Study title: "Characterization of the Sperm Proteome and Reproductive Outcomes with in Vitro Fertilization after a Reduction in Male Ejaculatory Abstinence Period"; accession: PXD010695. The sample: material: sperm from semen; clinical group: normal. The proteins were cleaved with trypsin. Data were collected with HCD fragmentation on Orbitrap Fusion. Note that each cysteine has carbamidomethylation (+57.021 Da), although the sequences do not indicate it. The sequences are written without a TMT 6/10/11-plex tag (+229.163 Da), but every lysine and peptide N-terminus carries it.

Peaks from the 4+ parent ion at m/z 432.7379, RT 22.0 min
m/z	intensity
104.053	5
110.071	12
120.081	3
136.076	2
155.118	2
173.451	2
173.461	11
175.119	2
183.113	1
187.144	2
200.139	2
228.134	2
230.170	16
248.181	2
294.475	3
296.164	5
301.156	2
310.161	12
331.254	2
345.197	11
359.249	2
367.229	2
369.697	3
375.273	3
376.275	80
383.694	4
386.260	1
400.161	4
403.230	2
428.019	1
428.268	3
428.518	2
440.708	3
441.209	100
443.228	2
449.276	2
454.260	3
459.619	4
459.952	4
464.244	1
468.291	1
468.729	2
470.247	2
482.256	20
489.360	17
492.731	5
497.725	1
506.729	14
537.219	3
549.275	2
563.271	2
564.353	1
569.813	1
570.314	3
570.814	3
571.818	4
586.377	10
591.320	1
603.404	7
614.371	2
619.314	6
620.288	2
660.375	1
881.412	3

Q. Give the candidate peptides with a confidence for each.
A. DHHFDMINIK (prob. 99%)

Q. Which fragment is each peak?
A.
* 441.209 = b5(2+)
* 376.275 = y1
* 482.256 = b2
* 489.360 = y2
* 230.170 = cleaved tag
* 506.729 = b6(2+)
* 110.071 = imm H
* 310.161 = b3(2+)
* 345.197 = b1
* 586.377 = y3-NH3
* 603.404 = y3
* 619.314 = b3
* 104.053 = imm M
* 383.694 = b4(2+)
* 400.161 = internal HFD
* 120.081 = imm F
* 294.475 = b5(3+)
* 881.412 = b5
* 537.219 = internal HHFD
* 454.260 = a2
* 620.288 = b8(2+)
* 563.271 = b7(2+)
* 200.139 = internal IN-CO
* 301.156 = b3-H2O(2+)
* 359.249 = y1-NH3
* 228.134 = internal IN
* 464.244 = b2-H2O
* 497.725 = b6-H2O(2+)
* 591.320 = a3